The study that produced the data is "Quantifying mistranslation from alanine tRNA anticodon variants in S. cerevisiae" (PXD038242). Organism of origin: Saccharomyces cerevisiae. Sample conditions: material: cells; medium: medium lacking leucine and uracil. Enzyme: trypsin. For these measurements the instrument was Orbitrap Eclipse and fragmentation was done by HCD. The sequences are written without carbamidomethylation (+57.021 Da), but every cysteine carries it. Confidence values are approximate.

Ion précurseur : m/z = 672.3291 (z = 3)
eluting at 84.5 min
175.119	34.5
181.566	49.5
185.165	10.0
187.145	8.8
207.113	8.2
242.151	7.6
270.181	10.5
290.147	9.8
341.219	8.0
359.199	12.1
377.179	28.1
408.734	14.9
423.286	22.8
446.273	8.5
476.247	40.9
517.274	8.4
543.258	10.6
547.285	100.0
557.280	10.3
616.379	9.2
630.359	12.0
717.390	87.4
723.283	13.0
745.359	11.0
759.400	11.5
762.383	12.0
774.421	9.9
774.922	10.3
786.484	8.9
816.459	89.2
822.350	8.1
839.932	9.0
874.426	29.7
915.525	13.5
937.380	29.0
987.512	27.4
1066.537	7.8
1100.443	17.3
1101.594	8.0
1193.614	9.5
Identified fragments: 547.285 is y5 | 816.459 is y7 | 717.390 is y6 | 476.247 is y4 | 175.119 is y1 | 937.380 is b8 | 377.179 is y3 | 1100.443 is b9 | 408.734 is y7^2 | 915.525 is y8 | 723.283 is b6 | 359.199 is y6^2 | 270.181 is int(VK(+42.01)) | 290.147 is y2 | 1193.614 is y10 | 207.113 is a2 | 822.350 is b7 | 341.219 is int(VK(+42.01)A) | 242.151 is int(K(+42.01)A)
Ranked matches:
- FSTEEEVDYVVK(+42.01)AVSDR (firm)
Modified residues: acetylation on K12; Formula: C88H135N21O33; Precursor mass error: +6.1 ppm; Bond coverage: 11 of 16; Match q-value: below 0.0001; Precursor neutral mass: 2013.965 Da